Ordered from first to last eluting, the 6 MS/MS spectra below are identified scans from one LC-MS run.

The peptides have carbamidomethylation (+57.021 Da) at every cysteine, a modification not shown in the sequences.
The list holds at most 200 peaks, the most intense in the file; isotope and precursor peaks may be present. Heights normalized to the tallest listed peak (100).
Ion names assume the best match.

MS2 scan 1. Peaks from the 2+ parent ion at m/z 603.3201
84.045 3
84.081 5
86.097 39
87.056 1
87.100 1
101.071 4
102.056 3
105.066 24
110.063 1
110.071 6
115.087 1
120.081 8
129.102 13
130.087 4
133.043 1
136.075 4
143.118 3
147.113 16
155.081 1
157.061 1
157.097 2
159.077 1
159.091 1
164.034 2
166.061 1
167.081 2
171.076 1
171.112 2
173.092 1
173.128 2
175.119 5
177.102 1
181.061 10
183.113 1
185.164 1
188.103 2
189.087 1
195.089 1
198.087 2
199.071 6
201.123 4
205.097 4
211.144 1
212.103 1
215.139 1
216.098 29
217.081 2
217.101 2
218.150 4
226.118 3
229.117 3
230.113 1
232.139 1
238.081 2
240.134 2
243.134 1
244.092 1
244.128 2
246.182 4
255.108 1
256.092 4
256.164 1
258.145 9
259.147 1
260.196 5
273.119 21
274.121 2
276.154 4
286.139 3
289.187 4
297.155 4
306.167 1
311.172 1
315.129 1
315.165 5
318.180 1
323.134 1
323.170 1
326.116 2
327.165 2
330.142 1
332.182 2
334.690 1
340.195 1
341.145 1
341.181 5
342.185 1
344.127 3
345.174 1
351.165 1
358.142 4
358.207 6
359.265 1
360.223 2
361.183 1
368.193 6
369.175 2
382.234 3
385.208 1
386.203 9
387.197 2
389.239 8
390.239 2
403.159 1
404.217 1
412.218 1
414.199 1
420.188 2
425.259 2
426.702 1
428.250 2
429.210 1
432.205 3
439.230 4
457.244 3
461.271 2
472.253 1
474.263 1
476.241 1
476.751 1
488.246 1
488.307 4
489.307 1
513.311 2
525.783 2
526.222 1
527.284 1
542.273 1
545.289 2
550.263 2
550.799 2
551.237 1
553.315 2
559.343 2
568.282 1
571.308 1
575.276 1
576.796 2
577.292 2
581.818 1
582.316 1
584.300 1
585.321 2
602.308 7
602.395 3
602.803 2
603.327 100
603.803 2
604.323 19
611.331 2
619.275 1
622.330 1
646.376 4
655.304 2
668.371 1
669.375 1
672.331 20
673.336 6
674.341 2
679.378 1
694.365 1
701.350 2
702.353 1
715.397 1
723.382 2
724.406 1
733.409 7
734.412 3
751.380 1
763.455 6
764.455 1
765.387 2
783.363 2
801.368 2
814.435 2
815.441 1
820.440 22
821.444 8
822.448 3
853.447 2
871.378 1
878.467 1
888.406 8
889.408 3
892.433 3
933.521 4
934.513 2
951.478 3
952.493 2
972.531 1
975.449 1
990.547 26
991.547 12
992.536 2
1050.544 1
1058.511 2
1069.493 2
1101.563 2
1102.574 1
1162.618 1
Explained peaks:
m/z 84.045: E-H2O immonium
m/z 84.081: K-NH3 immonium
m/z 86.097: L/I immonium
m/z 87.100: L/I immonium 13C
m/z 101.071: Q immonium
m/z 102.056: E immonium
m/z 129.102: y1-H2O
m/z 130.087: y1-NH3
m/z 143.118: internal GL-CO
m/z 147.113: y1
m/z 159.077: internal SA
m/z 171.112: internal GL
m/z 173.128: internal LS-CO
m/z 183.113: internal LS-H2O
m/z 188.103: a2
m/z 198.087: b2-H2O
m/z 199.071: b2-NH3
m/z 201.123: internal LS
m/z 215.139: internal LE-CO
m/z 216.098: b2
m/z 217.101: b2 13C
m/z 243.134: internal LE
m/z 255.108: b3-H2O
m/z 256.092: b3-NH3
m/z 258.145: y2-H2O
m/z 259.147: y2-H2O 13C
m/z 273.119: b3
m/z 274.121: b3 13C
m/z 276.154: y2
m/z 345.174: internal GLSS
m/z 358.207: y7-H2O^2+
m/z 368.193: b4-H2O
m/z 369.175: b4-NH3
m/z 386.203: b4
m/z 389.239: y3
m/z 390.239: y3 13C
m/z 488.307: y4
m/z 489.307: y4 13C
m/z 550.799: y11-H2O^2+
m/z 559.343: y5
m/z 646.376: y6
m/z 715.397: y7-H2O
m/z 733.409: y7
m/z 734.412: y7 13C
m/z 820.440: y8
m/z 821.444: y8 13C
m/z 822.448: y8 13C2
m/z 933.521: y9
m/z 972.531: y10-H2O
m/z 990.547: y10
m/z 991.547: y10 13C
Suggested sequence: SQGLSSSAVLEK [secure, 99%]
Neutral mass: 1204.626 Da
Another precursor seems to contribute: RKGEGYSNPNEGATVEIHLEGR, charge 4, m/z 604.05; its peaks: y1 175.119, y2 232.139, y3 361.183, y4 474.263, y6 724.406, y7 853.447

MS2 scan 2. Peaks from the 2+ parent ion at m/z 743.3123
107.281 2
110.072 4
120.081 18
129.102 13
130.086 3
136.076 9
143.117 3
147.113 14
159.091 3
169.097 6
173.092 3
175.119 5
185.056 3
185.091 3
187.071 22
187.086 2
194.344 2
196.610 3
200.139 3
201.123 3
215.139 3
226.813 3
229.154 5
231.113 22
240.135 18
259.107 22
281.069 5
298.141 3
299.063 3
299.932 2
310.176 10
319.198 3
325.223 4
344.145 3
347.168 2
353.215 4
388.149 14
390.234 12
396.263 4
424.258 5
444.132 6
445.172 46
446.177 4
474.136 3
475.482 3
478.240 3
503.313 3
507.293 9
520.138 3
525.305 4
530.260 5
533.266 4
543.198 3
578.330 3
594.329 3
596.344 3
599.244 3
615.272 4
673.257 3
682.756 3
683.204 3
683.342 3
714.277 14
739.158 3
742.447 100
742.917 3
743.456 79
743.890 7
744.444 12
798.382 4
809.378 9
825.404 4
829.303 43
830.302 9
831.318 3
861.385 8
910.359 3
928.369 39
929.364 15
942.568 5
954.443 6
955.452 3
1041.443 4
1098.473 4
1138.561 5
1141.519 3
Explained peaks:
m/z 120.081: F immonium
m/z 129.102: y1-H2O
m/z 130.086: y1-NH3
m/z 136.076: Y immonium
m/z 147.113: y1
m/z 187.071: internal EG
m/z 231.113: a2
m/z 259.107: b2
m/z 310.176: y2
m/z 388.149: b3
m/z 445.172: b4
m/z 446.177: b4 13C
m/z 599.244: y4
m/z 714.277: y5
m/z 829.303: y6
m/z 830.302: y6 13C
m/z 910.359: y7-H2O
m/z 928.369: y7
m/z 929.364: y7 13C
m/z 1041.443: y8
m/z 1098.473: y9
Suggested sequence: [Gln->pyro-Glu]-QFEGLVDDCEYK [secure, 99%]
Neutral mass: 1484.610 Da

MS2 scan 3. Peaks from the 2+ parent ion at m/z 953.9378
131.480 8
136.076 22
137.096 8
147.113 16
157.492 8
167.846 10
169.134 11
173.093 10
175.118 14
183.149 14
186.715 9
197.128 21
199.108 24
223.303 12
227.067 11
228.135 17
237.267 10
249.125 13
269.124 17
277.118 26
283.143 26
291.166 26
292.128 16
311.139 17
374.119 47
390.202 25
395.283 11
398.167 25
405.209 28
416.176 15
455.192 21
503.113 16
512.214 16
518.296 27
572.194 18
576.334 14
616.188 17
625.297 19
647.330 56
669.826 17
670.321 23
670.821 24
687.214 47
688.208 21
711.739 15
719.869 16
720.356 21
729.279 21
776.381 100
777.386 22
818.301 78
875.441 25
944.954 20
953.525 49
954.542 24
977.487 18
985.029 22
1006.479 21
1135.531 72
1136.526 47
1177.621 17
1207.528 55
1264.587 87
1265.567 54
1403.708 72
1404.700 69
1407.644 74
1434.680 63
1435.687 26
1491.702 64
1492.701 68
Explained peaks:
m/z 147.113: y1
m/z 228.135: internal GGL
m/z 269.124: b4-H2O
m/z 291.166: y3
m/z 398.167: b5-H2O
m/z 405.209: y4
m/z 416.176: b5
m/z 455.192: b6-H2O
m/z 512.214: b7-H2O
m/z 518.296: y5
m/z 625.297: b8-H2O
m/z 647.330: y6
m/z 776.381: y7
m/z 777.386: y7 13C
m/z 875.441: y8
m/z 1006.479: y9
m/z 1135.531: y10
m/z 1136.526: y10 13C
m/z 1264.587: y11
m/z 1434.680: y13
m/z 1435.687: y13 13C
m/z 1491.702: y14
m/z 1492.701: y14 13C
Suggested sequence: AGTGEGGLEEMVEELNSGK [secure, 99%]
Neutral mass: 1905.861 Da

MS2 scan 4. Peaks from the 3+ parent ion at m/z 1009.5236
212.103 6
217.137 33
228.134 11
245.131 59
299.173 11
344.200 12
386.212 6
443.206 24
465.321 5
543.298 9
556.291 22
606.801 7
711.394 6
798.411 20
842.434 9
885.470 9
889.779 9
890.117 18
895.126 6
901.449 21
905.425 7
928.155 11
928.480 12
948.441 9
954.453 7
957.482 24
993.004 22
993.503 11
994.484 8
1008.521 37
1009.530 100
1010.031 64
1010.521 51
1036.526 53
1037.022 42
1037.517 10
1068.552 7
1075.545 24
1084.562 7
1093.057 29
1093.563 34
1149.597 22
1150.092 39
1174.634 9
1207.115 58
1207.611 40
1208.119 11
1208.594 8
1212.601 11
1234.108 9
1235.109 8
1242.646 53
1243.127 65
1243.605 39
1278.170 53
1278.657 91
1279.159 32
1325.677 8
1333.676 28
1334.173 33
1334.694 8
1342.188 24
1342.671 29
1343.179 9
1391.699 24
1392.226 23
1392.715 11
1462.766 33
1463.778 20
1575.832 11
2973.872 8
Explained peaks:
m/z 217.137: a2
m/z 228.134: internal VQ
m/z 245.131: b2
m/z 299.173: internal VQA
m/z 344.200: b3
m/z 543.298: b5
m/z 606.801: y11^2+
m/z 842.434: b8
m/z 895.126: y25^3+
m/z 905.425: y8
m/z 957.482: y17^2+
m/z 993.004: y18^2+
m/z 993.503: y18^2+ 13C
m/z 1036.526: y19^2+
m/z 1037.022: y19^2+ 13C
m/z 1037.517: y19^2+ 13C2
m/z 1075.545: y10
m/z 1084.562: y20-NH3^2+
m/z 1093.057: y20^2+
m/z 1093.563: y20^2+ 13C
m/z 1149.597: y21^2+
m/z 1150.092: y21^2+ 13C
m/z 1207.115: y22^2+
m/z 1207.611: y22^2+ 13C
m/z 1208.119: y22^2+ 13C2
m/z 1212.601: y11
m/z 1234.108: y23-NH3^2+
m/z 1242.646: y23^2+
m/z 1278.170: y24^2+
m/z 1333.676: y25-NH3^2+
m/z 1334.173: y25-NH3^2+ 13C
m/z 1342.188: y25^2+
m/z 1391.699: y26^2+
m/z 1462.766: y13
m/z 1463.778: y13 13C
Suggested sequence: LMVQAADLLSAIHNSLHHGIQAQNDTTK [secure, 99%]
Neutral mass: 3025.549 Da

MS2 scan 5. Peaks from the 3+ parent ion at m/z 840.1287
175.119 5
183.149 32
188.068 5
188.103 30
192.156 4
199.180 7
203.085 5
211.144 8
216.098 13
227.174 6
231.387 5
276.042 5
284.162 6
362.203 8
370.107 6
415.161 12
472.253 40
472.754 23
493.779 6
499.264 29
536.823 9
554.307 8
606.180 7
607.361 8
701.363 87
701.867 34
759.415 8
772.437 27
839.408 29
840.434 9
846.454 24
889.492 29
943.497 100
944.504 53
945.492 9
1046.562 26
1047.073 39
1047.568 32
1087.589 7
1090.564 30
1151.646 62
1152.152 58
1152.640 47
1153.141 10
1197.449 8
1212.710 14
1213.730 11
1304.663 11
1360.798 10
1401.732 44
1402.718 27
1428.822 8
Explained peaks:
m/z 183.149: internal PI-CO
m/z 188.103: a2
m/z 199.180: internal IL-CO
m/z 211.144: internal PI
m/z 216.098: b2
m/z 227.174: internal IL
m/z 362.203: y3
m/z 472.253: y8^2+
m/z 472.754: y8^2+ 13C
m/z 499.264: y4
m/z 759.415: y6
m/z 846.454: y7
m/z 943.497: y8
m/z 944.504: y8 13C
m/z 1046.562: y17^2+
m/z 1047.073: y17^2+ 13C
m/z 1047.568: y17^2+ 13C2
m/z 1090.564: y9
m/z 1151.646: y19^2+
m/z 1152.152: y19^2+ 13C
Suggested sequence: NTPIFFIRDPILFPSFIHSQK picked at isotope +1 [probable, 90%]
Neutral mass: 2517.364 Da (M+1 peak)

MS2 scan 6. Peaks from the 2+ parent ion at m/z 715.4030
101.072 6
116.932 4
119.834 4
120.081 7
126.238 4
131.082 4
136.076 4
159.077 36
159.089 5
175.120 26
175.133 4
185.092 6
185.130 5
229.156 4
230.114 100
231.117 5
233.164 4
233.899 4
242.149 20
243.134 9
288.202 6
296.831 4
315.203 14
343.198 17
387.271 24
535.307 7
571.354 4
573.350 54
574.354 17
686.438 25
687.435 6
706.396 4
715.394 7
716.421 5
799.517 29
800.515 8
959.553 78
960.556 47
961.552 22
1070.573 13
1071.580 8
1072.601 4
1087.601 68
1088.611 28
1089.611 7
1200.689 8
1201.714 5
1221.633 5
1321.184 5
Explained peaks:
m/z 101.072: Q immonium
m/z 131.082: a2
m/z 159.077: b2
m/z 159.089: W immonium
m/z 175.120: y1
m/z 185.130: internal AL
m/z 230.114: b3
m/z 231.117: b3 13C
m/z 242.149: internal LQ
m/z 288.202: y2
m/z 315.203: a4
m/z 343.198: b4
m/z 387.271: y3
m/z 573.350: y4
m/z 574.354: y4 13C
m/z 686.438: y5
m/z 687.435: y5 13C
m/z 706.396: parent-H2O^2+
m/z 799.517: y6
m/z 800.515: y6 13C
m/z 959.553: y7
m/z 960.556: y7 13C
m/z 961.552: y7 13C2
m/z 1070.573: y8-NH3
m/z 1071.580: y8-NH3 13C
m/z 1087.601: y8
m/z 1088.611: y8 13C
m/z 1089.611: y8 13C2
m/z 1200.689: y9
Suggested sequence: TGALQCLIWVLR [secure, 99%]
Neutral mass: 1428.791 Da

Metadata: Source organism: Homo sapiens. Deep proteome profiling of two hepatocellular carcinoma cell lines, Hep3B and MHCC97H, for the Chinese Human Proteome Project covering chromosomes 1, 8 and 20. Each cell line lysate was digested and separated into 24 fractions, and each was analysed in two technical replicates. Sample details: run type: fraction series; strain: Hep3B; material: cells; health: hepatocellular carcinoma; method: Q Exactive, data-dependent LC-MS/MS; fraction: fraction 22. Frag. method: HCD.